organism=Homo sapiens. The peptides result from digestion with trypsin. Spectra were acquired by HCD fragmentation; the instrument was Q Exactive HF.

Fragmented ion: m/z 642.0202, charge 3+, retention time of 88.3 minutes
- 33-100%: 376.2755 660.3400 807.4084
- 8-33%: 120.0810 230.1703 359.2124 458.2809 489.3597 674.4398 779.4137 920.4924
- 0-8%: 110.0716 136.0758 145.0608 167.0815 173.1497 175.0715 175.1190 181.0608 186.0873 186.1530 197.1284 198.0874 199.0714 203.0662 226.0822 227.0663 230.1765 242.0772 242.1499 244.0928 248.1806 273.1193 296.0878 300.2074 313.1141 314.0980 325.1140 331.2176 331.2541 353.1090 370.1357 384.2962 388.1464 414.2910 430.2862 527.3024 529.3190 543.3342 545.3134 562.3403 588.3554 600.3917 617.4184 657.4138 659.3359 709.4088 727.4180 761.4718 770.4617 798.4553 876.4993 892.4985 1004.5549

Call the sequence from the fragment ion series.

Converting the precursor at m/z 642.0202 (3+) to neutral mass gives 1923.039 Da.

y ladder, starting at 19.018 for water plus a proton, read from the C-terminus:
y1 376.2755: +357.2577 = K(+229.16)
y2 489.3597: +113.0842 = L/I
y3 617.4184: +128.0587 = Q
y4 674.4398: +57.0214 = G
y5 761.4718: +87.0320 = S
y6 876.4993: +115.0275 = D
y7 1004.5549: +128.0556 = Q
Step from the final y ion to the whole peptide (MH+): 919.49 = an unread stretch

With a proton (1.007) as the starting point, the b ladder from the N-terminus reads:
b1 359.2124: +358.2051 = E with the terminal +229.16
b2 458.2809: +99.0685 = V
b3 545.3134: +87.0325 = S
b4 660.3400: +115.0266 = D
b5 807.4084: +147.0684 = F
b6 920.4924: +113.0840 = L/I

The match is the peptide [TMT6plex]-EVSDFIQDSGQIK[TMT6plex]. Its calculated mass is 1923.036 Da. The steps do not tell L from I, so the letters chosen there are not shown by the ladders.

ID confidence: 99%
Peak annotations:
- 660.3400: b4
- 376.2755: y1
- 807.4084: b5
- 120.0810: F immonium
- 489.3597: y2
- 230.1703: cleaved tag
- 359.2124: b1
- 779.4137: a5
- 920.4924: b6
- 674.4398: y4
- 458.2809: b2
- 761.4718: y5
- 876.4993: y6
- 545.3134: b3
- 244.0928: internal-QD
- 600.3917: y3-NH3
- 617.4184: y3
- 892.4985: a6
- 186.0873: internal-GQ
- 331.2176: a1
- 203.0662: internal-SD
- 145.0608: internal-SG
- 242.1499: internal-IQ
- 430.2862: a2
- 273.1193: internal-SGQ
- 175.0715: internal-SD-CO
- 657.4138: y4-NH3
- 1004.5549: y7
- 388.1464: internal-QDSG
- 527.3024: b3-H2O